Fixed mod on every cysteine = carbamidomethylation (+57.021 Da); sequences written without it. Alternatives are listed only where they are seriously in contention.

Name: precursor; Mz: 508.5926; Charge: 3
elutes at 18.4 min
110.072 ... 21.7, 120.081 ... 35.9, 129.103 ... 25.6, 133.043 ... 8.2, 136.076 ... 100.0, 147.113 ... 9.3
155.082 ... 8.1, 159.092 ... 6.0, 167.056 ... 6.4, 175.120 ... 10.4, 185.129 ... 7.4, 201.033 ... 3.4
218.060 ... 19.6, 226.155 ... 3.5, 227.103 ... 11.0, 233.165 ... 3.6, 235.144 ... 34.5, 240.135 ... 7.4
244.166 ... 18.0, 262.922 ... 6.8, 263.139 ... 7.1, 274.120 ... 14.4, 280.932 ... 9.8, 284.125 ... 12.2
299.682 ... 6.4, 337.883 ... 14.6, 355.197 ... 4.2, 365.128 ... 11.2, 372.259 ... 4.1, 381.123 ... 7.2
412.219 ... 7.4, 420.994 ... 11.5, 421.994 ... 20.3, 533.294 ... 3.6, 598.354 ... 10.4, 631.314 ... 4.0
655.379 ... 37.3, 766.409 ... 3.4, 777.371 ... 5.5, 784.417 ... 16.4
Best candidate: VYGCFLEGPEKPK (confidence 75%); another sequence or form (confidence 25%)
Neutral mass: 1522.756 Da
Fragment matches: F immonium at 120.081, y1-H2O at 129.103, C(cam) immonium at 133.043, Y immonium at 136.076, y1 at 147.113, int. GP at 155.082, int. GC at 218.060, y2-H2O at 226.155, int. PE at 227.103, a2 at 235.144, y2 at 244.166, b2 at 263.139, int. EGP at 284.125, y5²⁺ at 299.682, int. PEK at 355.197, int. GCF at 365.128, y3 at 372.259, int. YGC at 381.123, int. GPEK at 412.219, y5 at 598.354, y11²⁺ at 631.314, y6 at 655.379, y7-H2O at 766.409, y7 at 784.417

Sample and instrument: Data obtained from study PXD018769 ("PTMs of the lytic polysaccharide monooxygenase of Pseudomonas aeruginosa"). The sample is from Pseudomonas aeruginosa. The digestion used trypsin. Instrument | Q Exactive.